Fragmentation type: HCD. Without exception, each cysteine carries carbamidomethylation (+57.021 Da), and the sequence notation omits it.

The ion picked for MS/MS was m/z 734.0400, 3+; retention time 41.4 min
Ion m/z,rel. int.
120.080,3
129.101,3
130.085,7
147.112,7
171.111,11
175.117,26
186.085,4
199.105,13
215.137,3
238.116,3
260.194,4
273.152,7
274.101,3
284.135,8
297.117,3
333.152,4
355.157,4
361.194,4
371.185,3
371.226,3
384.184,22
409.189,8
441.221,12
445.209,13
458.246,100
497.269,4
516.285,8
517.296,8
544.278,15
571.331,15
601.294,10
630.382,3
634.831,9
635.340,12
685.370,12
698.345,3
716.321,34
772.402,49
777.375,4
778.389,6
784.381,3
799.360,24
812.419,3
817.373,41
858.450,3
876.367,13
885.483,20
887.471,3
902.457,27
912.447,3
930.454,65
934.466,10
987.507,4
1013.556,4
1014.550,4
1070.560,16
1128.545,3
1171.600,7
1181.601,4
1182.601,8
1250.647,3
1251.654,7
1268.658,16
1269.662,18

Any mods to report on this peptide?
No modification to report.

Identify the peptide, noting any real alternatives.
- TGSSNVGDTLPTGQLSNIPWR (prob. 0.99)

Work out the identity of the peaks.
| m/z | ion |
|---|---|
| 458.246 | y3 |
| 772.402 | y6 |
| 175.117 | y1 |
| 384.184 | int(PTGQ) |
| 885.483 | y7 |
| 1269.662 | y11 isotope |
| 1070.560 | y9 |
| 1268.658 | y11 |
| 571.331 | y4 |
| 685.370 | y5 |
| 441.221 | y3-NH3 |
| 934.466 | y17++ |
| 634.831 | y11++ |
| 1171.600 | y10 |
| 497.269 | int(PTGQL) |
| 361.194 | y2 |
| 1250.647 | y11-H2O |
| 274.101 | int(GDT) |

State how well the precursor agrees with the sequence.
The mass error is +2.8 ppm, as the calculated m/z is 734.0379.

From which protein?
AP-3 complex subunit mu-1 (AP3M1, Q9Y2T2), residues 148 to 168.